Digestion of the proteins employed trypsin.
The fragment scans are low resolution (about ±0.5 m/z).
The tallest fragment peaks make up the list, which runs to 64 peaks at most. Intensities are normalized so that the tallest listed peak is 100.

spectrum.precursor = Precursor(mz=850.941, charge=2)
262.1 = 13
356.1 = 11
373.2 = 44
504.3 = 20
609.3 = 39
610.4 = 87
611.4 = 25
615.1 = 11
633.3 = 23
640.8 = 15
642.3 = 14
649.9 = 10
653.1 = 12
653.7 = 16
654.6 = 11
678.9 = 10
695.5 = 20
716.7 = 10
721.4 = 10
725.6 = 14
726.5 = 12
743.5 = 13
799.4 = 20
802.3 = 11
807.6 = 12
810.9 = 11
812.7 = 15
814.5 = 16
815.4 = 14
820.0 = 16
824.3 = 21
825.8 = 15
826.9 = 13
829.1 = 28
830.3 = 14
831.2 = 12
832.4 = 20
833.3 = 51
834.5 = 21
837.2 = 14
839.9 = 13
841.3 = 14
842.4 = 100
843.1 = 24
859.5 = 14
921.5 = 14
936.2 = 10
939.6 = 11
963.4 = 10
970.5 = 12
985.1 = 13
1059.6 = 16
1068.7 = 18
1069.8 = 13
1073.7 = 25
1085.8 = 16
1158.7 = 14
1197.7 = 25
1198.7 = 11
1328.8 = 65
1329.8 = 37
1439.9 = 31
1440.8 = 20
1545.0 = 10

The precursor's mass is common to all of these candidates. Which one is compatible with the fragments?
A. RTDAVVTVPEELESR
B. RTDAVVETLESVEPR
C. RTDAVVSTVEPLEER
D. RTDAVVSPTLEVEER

A, sequence RTDAVVTVPEELESR. The b and y ion matches total 16 for A, 9 for B, 7 for C and 7 for D.

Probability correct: 0.99
Explained peaks: y2 +SR at 262.1 | y4 +LE at 504.3 | y5 +E at 633.3 | y7 +PE at 859.5 | y9 +TV at 1059.6 | y10 +V at 1158.7 | y12 +AV at 1328.8 | y14 +TD at 1545.0 | b3 +RTD at 373.2 | b6 +AVV at 642.3 | b7 +T at 743.5 | b9 +VP at 939.6 | b10 +E at 1068.7 | b11 +E at 1197.7 | b13 +LE at 1439.9 | b3-NH3 at 356.1 | b9-H2O at 921.5 | b10 13C at 1069.8 | b11 13C at 1198.7 | y12 13C at 1329.8 | b13 13C at 1440.8